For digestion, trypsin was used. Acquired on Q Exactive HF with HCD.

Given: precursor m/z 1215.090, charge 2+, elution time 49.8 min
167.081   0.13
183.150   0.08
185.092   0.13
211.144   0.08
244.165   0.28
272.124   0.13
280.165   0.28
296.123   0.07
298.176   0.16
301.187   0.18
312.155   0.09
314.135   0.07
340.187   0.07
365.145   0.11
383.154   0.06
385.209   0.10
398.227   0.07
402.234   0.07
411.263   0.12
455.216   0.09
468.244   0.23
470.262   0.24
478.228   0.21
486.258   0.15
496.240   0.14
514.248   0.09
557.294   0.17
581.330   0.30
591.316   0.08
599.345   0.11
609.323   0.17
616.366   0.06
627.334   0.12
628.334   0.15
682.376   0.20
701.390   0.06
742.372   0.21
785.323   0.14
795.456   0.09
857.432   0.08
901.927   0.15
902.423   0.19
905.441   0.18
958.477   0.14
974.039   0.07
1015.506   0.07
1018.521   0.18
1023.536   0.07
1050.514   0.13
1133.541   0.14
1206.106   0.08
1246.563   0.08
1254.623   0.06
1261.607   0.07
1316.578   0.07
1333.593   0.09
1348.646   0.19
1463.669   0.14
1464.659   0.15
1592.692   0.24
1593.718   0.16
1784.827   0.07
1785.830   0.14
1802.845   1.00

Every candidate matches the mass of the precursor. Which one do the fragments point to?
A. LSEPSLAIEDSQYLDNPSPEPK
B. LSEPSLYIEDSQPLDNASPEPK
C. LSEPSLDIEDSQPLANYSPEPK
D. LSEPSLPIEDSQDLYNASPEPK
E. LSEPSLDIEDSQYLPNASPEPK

D

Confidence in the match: 99%
What each peak is: internal-PS-H2O = 167.08, internal-LP-CO = 183.15, internal-PS = 185.09, internal-LP = 211.14, y2+ = 244.17, internal-PSL-H2O = 280.17, internal-SEP-H2O = 296.12, internal-PSL = 298.18, b3-H2O+ = 312.16, internal-SEP = 314.14, internal-PIE = 340.19, internal-SLPI = 411.26, internal-PIED = 455.22, y4+ = 470.26, a5+ = 486.26, b5-H2O+ = 496.24, b5+ = 514.25, y5+ = 557.29, b6-H2O+ = 609.32, b6+ = 627.33, y6+ = 628.33, y7+ = 742.37, y16++ = 901.93, y16++ 13C = 902.42, y8+ = 905.44, y17++ = 958.48, y9+ = 1018.52, y19++ = 1050.51, y10+ = 1133.54, y11+ = 1261.61, y12+ = 1348.65, y13+ = 1463.67, y14+ = 1592.69, b16-NH3+ = 1784.83, y16-NH3+ = 1785.83, y16+ = 1802.85